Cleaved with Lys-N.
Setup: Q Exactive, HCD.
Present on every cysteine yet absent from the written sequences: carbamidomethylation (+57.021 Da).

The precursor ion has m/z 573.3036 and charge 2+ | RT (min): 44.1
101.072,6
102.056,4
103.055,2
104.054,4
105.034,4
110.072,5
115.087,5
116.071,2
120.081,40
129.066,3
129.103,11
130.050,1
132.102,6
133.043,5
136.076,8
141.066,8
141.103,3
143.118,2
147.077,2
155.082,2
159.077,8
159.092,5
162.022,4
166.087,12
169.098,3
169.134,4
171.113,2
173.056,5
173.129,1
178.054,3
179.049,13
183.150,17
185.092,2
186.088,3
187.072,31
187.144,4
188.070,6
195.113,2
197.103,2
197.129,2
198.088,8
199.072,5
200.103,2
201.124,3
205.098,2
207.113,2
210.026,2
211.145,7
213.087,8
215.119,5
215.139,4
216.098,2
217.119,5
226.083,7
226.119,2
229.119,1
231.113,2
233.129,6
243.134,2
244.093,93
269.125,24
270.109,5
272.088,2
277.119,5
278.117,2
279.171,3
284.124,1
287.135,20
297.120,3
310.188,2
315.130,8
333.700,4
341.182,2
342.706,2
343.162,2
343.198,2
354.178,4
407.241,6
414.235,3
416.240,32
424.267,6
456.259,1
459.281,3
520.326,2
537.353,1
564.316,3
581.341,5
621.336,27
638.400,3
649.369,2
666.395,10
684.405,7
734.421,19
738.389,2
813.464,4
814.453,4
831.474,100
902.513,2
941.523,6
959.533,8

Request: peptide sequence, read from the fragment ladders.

Precursor at m/z 573.3036 and 2+, hence neutral mass 1144.593 Da.

y ions: C-terminus first, starting mass water plus a proton (19.018):
y1 166.087: +147.069 = F
y? 564.316: +398.229 = an unresolved gap
y? 621.336: +57.020 = G
y? 734.421: +113.085 = L/I
y? 831.474: +97.053 = P
y? 902.513: +71.039 = A
y? 959.533: +57.020 = G
Spacing between the final y ion and MH+: 186.07 = a gap that may be W, or A + D, or E + G (this step gives no order)

b series (read from the N-terminus; start 1.007, a proton):
b? 187.072: +186.065 = a gap that may be W, or A + D, or E + G (this step gives no order)
b? 244.093: +57.021 = G
b? 315.130: +71.037 = A
b? 738.389: +423.259 = an unresolved gap
From: last b ion; to: whole peptide (MH+ - H2O); difference: 389.20 = an unresolved gap

Given the precursor mass, the b ion at 738.389 and the y ion at 564.316 break bonds that are 156.10 apart: R
Given the precursor mass, the b ion at 738.389 and the y ion at 166.087 break bonds that are 242.13 apart: a gap that may be E + L/I, or K + N (this step gives no order)

Partial sequence: [186.065 Da]GAPLGR[242.13 Da]F. Read L as L or I.

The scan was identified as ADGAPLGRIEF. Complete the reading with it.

186.065 = AD (calculated 186.064)
242.13 = IE (calculated 242.127)
Calculated mass 1144.588 Da; observed 1144.593 Da.

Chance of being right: 0.99
Labelled peaks: y7 831.474, b3 244.093, imm(F) 120.081, y7++ 416.240, b2 187.072, y5 621.336, a4 287.135, y6 734.421, int(PL-CO) 183.150, y1 166.087, int(PLGRIE) 666.395, a2 159.077, y9 959.533, b4 315.130, b3-H2O 226.083, int(PL) 211.145, int(GA-CO) 101.072, y9-H2O 941.523, int(PLGR) 424.267, int(DG) 173.056, y2-H2O 277.119, imm(E) 102.056, int(IE-CO) 215.139, y7-H2O 813.464, y7-NH3 814.453, int(AP-CO) 141.103, int(AP) 169.098, int(GA) 129.066, b4-H2O 297.120, y4 564.316, a3 216.098, int(LG-CO) 143.118, int(LG) 171.113, int(IE) 243.134, b8 738.389, int(GAP) 226.119, y8 902.513, int(PLGRI) 537.353, int(GRIE) 456.259